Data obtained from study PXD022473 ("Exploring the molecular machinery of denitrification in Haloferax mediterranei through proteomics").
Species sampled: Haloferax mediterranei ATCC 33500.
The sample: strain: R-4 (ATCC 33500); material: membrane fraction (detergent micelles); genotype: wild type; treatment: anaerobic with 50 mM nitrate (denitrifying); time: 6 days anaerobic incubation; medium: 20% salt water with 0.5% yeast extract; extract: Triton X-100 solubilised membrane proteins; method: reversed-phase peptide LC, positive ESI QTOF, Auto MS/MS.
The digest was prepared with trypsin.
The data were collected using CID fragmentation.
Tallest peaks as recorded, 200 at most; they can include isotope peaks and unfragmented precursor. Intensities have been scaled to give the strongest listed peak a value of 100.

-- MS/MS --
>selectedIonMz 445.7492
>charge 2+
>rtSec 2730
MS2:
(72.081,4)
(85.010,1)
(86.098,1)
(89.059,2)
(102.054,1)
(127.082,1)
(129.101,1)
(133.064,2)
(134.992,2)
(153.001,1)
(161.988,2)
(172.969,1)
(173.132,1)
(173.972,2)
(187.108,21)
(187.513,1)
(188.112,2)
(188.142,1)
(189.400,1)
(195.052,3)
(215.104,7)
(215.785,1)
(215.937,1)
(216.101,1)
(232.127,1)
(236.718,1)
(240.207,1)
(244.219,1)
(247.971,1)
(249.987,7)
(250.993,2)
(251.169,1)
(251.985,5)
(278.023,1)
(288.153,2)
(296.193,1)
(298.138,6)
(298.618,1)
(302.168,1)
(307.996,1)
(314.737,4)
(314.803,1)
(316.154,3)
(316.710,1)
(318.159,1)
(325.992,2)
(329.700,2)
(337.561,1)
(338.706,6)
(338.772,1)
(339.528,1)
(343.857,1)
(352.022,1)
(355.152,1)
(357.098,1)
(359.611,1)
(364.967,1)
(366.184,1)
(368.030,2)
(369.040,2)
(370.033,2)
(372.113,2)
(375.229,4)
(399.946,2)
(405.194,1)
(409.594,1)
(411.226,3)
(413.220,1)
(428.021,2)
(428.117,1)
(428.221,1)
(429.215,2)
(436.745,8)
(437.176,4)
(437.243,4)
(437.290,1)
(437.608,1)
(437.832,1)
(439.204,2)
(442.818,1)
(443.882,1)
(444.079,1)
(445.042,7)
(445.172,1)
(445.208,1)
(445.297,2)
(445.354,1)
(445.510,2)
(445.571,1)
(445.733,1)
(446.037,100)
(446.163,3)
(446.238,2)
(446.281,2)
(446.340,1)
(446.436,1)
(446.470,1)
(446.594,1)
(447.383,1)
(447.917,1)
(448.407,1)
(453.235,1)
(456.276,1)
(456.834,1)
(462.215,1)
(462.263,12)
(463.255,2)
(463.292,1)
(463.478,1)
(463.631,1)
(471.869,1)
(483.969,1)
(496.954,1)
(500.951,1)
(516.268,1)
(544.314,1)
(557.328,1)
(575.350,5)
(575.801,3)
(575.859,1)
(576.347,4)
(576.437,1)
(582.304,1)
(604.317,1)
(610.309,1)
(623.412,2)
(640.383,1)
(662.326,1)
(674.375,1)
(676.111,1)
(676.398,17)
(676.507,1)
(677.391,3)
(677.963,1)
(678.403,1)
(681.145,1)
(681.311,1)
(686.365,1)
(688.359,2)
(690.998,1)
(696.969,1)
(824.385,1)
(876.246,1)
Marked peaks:
72.081  imm(V)
86.098  imm(L/I)
187.108  a2
188.112  a2 13C
215.104  b2
288.153  a3
298.138  b3-H2O
316.154  b3
329.700  y6-H2O^2+
338.706  y6^2+
375.229  y3
411.226  b4-H2O
436.745  prec-H2O^2+
437.243  prec-H2O^2+ 13C
462.263  y4
516.268  b5
575.350  y5
676.398  y6
Potential peptides: {"DVTLSSLR": 0.90}
Modifications: none | Precursor mass error: -3.4 ppm | Share of listed intensity explained: 31% | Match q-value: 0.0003 | Protein: ABC transporter ATP-binding protein (mdlB, I3R1V2) | Residues: 449-456 | Measured neutral mass: 889.484 Da